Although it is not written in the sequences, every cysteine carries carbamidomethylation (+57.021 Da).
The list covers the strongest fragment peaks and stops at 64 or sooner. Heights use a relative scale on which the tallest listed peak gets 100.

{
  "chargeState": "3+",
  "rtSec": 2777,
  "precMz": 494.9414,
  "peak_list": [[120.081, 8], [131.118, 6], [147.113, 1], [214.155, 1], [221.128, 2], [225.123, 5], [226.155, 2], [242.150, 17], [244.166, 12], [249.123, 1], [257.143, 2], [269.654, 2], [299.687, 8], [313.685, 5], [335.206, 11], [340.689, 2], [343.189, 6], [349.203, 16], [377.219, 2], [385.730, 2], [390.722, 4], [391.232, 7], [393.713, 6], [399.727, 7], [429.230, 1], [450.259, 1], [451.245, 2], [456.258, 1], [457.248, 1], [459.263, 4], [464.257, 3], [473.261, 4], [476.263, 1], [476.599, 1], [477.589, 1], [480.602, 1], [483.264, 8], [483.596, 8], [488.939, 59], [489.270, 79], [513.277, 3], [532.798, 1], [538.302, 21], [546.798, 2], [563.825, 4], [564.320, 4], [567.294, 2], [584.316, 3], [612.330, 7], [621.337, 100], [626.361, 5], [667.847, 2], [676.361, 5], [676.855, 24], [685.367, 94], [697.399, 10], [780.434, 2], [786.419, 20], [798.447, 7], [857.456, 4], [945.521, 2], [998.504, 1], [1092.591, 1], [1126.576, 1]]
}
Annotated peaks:
y1 +K: 147.113
y2 +P: 244.166
y3 +F: 391.232
y4 +F: 538.302
y4++: 269.654
y5 +F: 685.367
y5++: 343.189
y6 +T: 786.419
y6++: 393.713
y7 +A: 857.456
y7++: 429.230
y9++ +RI: 563.825
y10++ +D: 621.337
y11+++ +Q: 457.248
b2 +LQ: 242.150
b4 +DR: 513.277
b4++: 257.143
b5 +I: 626.361
b5++: 313.685
b6 +A: 697.399
b6++: 349.203
b7 +T: 798.447
b7++: 399.727
b8 +F: 945.521
b8++: 473.261
b9 +F: 1092.591
b9++: 546.798
y2-H2O: 226.155
y10-H2O++: 612.330
y11-H2O++: 676.361
y11-NH3++: 676.855
b2-NH3: 225.123
b6-NH3++: 340.689
b7-H2O: 780.434
b7-H2O++: 390.722
b8-H2O++: 464.257
a2: 214.155
parent-H2O+++: 488.939
parent-NH3+++: 489.270
internal-TF-CO: 221.128
internal-TF: 249.123
internal-DRIA: 456.258
immonium F: 120.081
Call: LQDRIATFFFPK 0.99
Chemical formula: C72H107N17O17; Mass error: -0.5 ppm; Explained intensity: 89%; Observed mass: 1481.802 Da; Residues whose order the peaks leave open: none

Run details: Sample details: run type: standard. Frag. method: HCD. Sample: chemically synthesised peptides.